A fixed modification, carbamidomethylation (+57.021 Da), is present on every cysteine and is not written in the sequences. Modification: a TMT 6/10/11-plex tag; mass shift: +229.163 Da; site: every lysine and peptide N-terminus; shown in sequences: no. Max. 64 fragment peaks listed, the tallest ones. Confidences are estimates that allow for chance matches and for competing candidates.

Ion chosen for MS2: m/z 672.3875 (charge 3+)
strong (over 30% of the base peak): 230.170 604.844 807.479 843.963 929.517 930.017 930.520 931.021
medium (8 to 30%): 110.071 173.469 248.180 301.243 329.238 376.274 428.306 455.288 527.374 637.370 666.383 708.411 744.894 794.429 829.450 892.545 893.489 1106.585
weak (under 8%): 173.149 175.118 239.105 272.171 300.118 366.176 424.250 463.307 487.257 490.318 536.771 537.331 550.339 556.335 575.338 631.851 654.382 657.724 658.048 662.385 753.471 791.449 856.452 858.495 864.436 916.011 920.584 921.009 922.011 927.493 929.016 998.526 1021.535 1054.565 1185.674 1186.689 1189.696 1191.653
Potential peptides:
1. VVVPERPSDVASSSK: secure, 99%
Elemental formula: C82[13C]8H153N21[15N]2O28
Error: -2.9 ppm
Matched intensity: 45%
Bond coverage: 11 of 14
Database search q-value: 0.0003
From protein: Ubiquitin carboxyl-terminal hydrolase (CTHT_0056860, G0SCD8)
Residues: 744-758
Organism: Chaetomium thermophilum
Precursor neutral mass: 2014.141 Da
Fragment assignments: 604.844 is b9++; 230.170 is tag ion; 807.479 is y6; 843.963 is y14++; 527.374 is b3; 708.411 is y5; 1106.585 is y9; 329.238 is b1; 428.306 is b2; 744.894 is y12++; 794.429 is y13++; 637.370 is y4; 455.288 is b6++; 376.274 is y1; 666.383 is precursor-H2O+++; 892.545 is b6-NH3; 301.243 is a1; 631.851 is y10++; 753.471 is b5; 550.339 is y3; 463.307 is y2; 300.118 is internal PSD; 1191.653 is b9-NH3; 654.382 is b10++

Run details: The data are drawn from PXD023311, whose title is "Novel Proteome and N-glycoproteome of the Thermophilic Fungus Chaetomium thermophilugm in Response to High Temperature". Species: Thermochaetoides thermophila. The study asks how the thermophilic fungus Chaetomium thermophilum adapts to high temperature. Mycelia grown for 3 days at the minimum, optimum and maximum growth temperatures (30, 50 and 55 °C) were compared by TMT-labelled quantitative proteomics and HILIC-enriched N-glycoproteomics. The proteins underwent trypsin digestion. Fragmentation was carried out by HCD, with Q Exactive Plus as the instrument.